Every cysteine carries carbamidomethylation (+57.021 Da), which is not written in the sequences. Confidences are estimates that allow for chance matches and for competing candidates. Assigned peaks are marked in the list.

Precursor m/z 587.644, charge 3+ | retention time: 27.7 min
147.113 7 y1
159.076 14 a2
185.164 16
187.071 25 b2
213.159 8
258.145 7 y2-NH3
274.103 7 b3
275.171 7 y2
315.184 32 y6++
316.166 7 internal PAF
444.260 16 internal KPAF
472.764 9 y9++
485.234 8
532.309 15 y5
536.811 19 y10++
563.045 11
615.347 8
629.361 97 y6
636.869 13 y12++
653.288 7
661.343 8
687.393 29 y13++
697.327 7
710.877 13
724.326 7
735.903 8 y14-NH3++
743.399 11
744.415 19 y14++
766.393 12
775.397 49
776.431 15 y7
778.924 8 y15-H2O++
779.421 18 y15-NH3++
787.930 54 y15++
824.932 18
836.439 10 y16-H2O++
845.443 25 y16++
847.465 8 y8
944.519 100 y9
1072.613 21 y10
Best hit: ADSNTTVKPAFPSGLQK, probability 99%
Mods: none | Formula: C77H125N21O26 | Share of listed intensity explained: 76% | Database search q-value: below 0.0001 | Residues the ladder does not order: T6-V7, S13-L15

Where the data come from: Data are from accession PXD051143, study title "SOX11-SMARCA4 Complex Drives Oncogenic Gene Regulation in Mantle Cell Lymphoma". Sample organism: Homo sapiens. Proteins were cut into peptides with trypsin. Fragmentation by HCD; spectra measured on Orbitrap Fusion Lumos.